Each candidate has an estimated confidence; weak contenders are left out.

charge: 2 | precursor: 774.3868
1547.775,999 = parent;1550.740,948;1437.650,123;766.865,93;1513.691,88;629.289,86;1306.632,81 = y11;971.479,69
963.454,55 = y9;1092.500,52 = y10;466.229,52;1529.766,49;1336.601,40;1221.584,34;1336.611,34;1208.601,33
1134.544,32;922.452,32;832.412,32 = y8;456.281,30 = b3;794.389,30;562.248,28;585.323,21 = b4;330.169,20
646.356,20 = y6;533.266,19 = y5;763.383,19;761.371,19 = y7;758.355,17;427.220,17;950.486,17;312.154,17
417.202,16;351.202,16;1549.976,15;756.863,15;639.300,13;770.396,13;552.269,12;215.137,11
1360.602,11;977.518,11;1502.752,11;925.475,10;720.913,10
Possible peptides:
1. LQK[hydroxyisobutyryl]EMADIAEASR [40%]
Observed mass: 1546.759 Da

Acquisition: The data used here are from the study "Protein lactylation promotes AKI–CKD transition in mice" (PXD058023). The sample analysed here came from Mus musculus. The sample: material: kidney. Cleavage enzyme: trypsin. Source instrument: timsTOF Pro. Fragments with a clear isotope pattern were recalculated as singly charged ions.